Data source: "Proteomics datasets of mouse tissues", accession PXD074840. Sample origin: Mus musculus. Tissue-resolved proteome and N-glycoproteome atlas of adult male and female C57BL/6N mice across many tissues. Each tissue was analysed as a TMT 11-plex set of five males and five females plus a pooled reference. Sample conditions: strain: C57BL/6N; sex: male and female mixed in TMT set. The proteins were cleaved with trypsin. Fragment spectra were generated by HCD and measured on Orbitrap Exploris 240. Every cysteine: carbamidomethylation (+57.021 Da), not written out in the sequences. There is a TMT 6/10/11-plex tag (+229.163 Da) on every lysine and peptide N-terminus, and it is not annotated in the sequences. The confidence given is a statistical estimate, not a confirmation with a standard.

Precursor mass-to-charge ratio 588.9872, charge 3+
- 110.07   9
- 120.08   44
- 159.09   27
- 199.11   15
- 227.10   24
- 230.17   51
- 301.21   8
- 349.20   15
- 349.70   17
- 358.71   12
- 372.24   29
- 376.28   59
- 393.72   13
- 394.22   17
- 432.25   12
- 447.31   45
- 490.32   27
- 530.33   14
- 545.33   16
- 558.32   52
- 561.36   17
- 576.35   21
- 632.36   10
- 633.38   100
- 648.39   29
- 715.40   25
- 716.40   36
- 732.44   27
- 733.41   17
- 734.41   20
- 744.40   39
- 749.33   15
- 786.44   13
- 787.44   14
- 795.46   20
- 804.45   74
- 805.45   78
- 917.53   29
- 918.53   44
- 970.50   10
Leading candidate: AAWWPEFSANK
Probability: 99%
Mods: only the fixed ones
Formula: C79[13C]8H123N17[15N]2O20
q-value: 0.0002
Source protein: Peroxisomal acyl-coenzyme A oxidase 3 (Acox3, Q9EPL9)
Location: 680-690
Organism: Mus musculus
Assigned peaks: 120.08 (F immonium), 159.09 (W immonium), 230.17 (tag ion), 301.21 (b1), 372.24 (b2), 376.28 (y1), 490.32 (y2), 530.33 (a3), 558.32 (b3), 561.36 (y3), 648.39 (y4), 716.40 (a4), 744.40 (b4), 795.46 (y5), 970.50 (b6)